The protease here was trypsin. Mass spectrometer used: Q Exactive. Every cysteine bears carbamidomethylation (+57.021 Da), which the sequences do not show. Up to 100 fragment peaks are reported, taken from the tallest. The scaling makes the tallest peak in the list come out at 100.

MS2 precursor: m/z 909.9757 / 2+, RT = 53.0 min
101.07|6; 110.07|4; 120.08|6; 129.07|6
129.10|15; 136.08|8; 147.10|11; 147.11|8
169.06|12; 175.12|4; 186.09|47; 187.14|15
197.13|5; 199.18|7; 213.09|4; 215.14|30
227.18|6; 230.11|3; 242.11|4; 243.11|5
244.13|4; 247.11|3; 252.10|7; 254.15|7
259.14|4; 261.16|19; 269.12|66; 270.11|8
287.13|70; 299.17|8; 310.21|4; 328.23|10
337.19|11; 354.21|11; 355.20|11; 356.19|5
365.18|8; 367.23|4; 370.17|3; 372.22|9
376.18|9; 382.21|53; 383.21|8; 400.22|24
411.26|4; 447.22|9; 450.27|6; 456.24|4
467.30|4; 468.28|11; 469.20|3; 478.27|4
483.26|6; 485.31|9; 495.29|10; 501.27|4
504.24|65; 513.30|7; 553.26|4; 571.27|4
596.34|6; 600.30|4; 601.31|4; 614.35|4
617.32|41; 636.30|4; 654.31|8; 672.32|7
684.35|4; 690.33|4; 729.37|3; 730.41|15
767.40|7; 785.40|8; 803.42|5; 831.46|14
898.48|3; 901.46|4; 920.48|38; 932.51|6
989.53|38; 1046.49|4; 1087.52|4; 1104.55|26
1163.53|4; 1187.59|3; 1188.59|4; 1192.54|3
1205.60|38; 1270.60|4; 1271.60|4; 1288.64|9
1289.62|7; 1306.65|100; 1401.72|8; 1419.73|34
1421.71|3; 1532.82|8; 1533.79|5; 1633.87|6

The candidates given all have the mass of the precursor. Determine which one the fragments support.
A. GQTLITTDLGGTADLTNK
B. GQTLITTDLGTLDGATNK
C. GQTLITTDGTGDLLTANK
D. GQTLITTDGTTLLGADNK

D
How many b and y ions match? 14 for A, 14 for B, 16 for C and 21 for D.

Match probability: 99%
Identified fragments: Q immonium 101.07 | int. GA 129.07 | y1-H2O 129.10 | y1 147.11 | b2-NH3 169.06 | b2 186.09 | int. TL-CO 187.14 | int. TL-H2O 197.13 | int. LI-CO 199.18 | int. TL 215.14 | int. LI 227.18 | int. QT 230.11 | y2-NH3 244.13 | a3 259.14 | y2 261.16 | b3-H2O 269.12 | b3-NH3 270.11 | b3 287.13 | int. TLI-H2O 310.21 | int. TLI 328.23 | a4 372.22 | y3 376.18 | b4-H2O 382.21 | b4 400.22 | y4 447.22 | a5 485.31 | b5-H2O 495.29 | y5 504.24 | b5 513.30 | b6-H2O 596.34 | y6-NH3 600.30 | b6 614.35 | y6 617.32 | y7 730.41 | y8 831.46 | parent-NH3²⁺ 901.46 | y9 932.51 | y10 989.53 | y11-NH3 1087.52 | y11 1104.55 | y12-H2O 1187.59 | y12-H2O+i 1188.59 | y12 1205.60 | y13-H2O 1288.64 | y13-NH3 1289.62 | y13 1306.65 | y14-H2O 1401.72 | y14 1419.73 | y15 1532.82 | y16 1633.87